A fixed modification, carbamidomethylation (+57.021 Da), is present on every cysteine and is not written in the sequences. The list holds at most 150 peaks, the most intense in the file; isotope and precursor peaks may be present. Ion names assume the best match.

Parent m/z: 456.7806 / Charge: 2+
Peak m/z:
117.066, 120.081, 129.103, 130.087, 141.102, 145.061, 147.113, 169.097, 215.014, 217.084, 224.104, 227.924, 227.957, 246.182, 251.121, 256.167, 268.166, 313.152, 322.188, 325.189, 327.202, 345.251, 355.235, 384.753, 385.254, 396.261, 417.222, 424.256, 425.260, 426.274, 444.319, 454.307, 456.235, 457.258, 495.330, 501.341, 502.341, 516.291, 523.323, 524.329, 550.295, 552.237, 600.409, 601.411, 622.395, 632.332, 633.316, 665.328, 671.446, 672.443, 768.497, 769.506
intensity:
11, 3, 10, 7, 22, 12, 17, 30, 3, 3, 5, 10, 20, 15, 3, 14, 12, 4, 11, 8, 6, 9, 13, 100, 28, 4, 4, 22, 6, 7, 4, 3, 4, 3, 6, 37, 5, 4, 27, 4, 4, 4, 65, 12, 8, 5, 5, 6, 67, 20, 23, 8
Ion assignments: 147.113 y1 +K, 246.182 y2 +V, 345.251 y3 +V, 444.319 y4 +V, 501.341 y5 +G, 600.409 y6 +V, 671.446 y7 +A, 768.497 y8 +P, 384.753 y8^2+, 145.061 b2 +GS, 313.152 b4 +PA, 129.103 y1-H2O, 130.087 y1-NH3, 224.104 b3-H2O, 550.295 b7-H2O, 117.066 a2, 141.102 int PA-CO, 169.097 int PA, 256.167 int VGV, 268.166 int PAV, 325.189 int PAVG, 327.202 int AVGV, 355.235 int VGVV, 424.256 int PAVGV, 523.323 int PAVGVV, 385.254 y8^2+ 13C, 425.260 int PAVGV 13C, 502.341 y5 13C, 524.329 int PAVGVV 13C, 601.411 y6 13C, 769.506 y8 13C
Interpretation: GSPAVGVVVK - firm
Modified residues: none
Elemental formula: C41H73N11O12
Calculated mass: 911.5440 Da
Mass error: +2.9 ppm
Intensity explained: 81%
Protein: Transthyretin (Ttr, G5C307)
Species: Heterocephalus glaber
Precursor neutral mass: 911.547 Da
Residues whose order the peaks leave open: G1-S2

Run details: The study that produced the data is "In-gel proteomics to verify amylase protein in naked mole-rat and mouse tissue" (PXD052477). Species listed for the study: Mus musculus and Heterocephalus glaber. Experimental condition: extract: in-gel tryptic digest. Proteins were cut into peptides with trypsin. Precursors were fragmented using HCD; instrument: Orbitrap Exploris 480.